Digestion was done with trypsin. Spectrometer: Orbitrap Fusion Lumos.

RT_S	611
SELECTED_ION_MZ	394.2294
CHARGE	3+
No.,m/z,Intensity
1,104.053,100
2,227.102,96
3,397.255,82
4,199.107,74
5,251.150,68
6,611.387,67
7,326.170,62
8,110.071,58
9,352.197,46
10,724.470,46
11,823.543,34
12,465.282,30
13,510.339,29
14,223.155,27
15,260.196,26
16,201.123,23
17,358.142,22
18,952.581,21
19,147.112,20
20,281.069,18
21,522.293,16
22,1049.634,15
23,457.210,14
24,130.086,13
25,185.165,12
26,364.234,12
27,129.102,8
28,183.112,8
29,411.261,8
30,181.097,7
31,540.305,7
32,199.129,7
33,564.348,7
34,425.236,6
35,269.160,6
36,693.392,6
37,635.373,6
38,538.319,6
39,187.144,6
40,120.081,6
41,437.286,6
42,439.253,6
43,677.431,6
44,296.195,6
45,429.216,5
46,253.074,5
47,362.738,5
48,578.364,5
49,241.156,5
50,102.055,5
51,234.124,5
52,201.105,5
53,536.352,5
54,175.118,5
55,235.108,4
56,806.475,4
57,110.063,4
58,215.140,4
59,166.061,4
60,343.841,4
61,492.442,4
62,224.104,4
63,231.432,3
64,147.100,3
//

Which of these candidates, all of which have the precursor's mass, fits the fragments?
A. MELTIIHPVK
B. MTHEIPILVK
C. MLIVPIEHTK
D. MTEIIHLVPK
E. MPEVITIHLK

Result: E, MPEVITIHLK. b and y ion matches: 2 for A, 2 for B, 2 for C, 2 for D and 13 for E.

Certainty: very strong, 99%
Peak assignments: immonium M 104.05; PE internal 227.10; y3 397.26; PE-CO internal 199.11; IH internal 251.15; y5 611.39; PEV internal 326.17; immonium H 110.07; TIH internal 352.20; y6 724.47; y7 823.54; ITIH internal 465.28; y4 510.34; IH-CO internal 223.16; y2 260.20; b3 358.14; y8 952.58; y1 147.11; y9 1049.63; b4 457.21; y1-NH3 130.09; IHL internal 364.23; y1-H2O 129.10; PEVIT internal 540.31; y3++ 199.13; IT-CO internal 187.14; PEVI internal 439.25; a4 429.22; y6++ 362.74; immonium E 102.06; a2 201.11; IT internal 215.14